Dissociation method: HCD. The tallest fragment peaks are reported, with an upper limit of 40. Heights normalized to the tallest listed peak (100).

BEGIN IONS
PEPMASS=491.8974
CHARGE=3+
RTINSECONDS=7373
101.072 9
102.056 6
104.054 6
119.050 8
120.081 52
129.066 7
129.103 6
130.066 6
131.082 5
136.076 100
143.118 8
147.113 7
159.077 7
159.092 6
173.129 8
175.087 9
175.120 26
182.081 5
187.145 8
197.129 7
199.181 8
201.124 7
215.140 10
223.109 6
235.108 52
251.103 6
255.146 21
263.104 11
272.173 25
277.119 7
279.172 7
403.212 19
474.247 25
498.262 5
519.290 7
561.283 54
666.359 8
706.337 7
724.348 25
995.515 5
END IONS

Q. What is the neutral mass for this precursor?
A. 1472.670 Da, obtained as 3 × (m/z − 1.00728).

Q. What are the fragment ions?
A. 136.076 -> immonium Y, 561.283 -> y(5), 120.081 -> immonium F, 235.108 -> a(2), 175.120 -> y(1), 724.348 -> y(6), 474.247 -> y(4), 272.173 -> y(2), 255.146 -> y(2)-NH3, 403.212 -> y(3), 263.104 -> b(2), 277.119 -> int(FE), 706.337 -> y(6)-H2O, 159.077 -> int(TG), 104.054 -> immonium M, 223.109 -> int(YS-CO), 251.103 -> int(YS), 102.056 -> immonium E, 131.082 -> int(TG-CO)

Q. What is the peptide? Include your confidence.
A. DFESTGLYSAMPR
Match probability: 99%

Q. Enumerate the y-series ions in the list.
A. y1, y2, y3, y4, y5 and y6.

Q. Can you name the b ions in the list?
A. b2.